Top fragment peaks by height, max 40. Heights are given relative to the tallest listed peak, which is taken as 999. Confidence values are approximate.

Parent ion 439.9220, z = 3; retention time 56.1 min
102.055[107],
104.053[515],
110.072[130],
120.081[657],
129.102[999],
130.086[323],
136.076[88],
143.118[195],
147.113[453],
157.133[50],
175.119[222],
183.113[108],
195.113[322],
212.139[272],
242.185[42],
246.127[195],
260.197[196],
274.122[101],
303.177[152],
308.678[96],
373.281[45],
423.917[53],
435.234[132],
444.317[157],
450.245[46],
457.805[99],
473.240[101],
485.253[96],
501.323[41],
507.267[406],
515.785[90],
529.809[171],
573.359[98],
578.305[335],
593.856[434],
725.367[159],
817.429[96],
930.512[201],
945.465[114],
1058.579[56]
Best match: MKKLDEEALLK 99%
Modified residues: none | Calculated monoisotopic mass: 1316.7374 Da | Mass error: +5.2 ppm | Share of listed intensity explained: 51% | Backbone bonds with an ion: 10 of 10 | Species: Homo sapiens | Observed mass: 1316.744 Da | Residues whose order the peaks leave open: none
Interpreted peaks:
147.113  y(1)
260.197  y(2)
373.281  y(3)
444.317  y(4)
573.359  y(5)
817.429  y(7)
930.512  y(8)
529.809  y(9)++
593.856  y(10)++
501.323  b(4)
308.678  b(5)++
945.465  b(8)
473.240  b(8)++
129.102  y(1)-H2O
130.086  y(1)-NH3
242.185  y(2)-H2O
102.055  imm E
104.053  imm M

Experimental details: The biological source of the sample is Homo sapiens. Digested with trypsin. Fragmentation technique: HCD.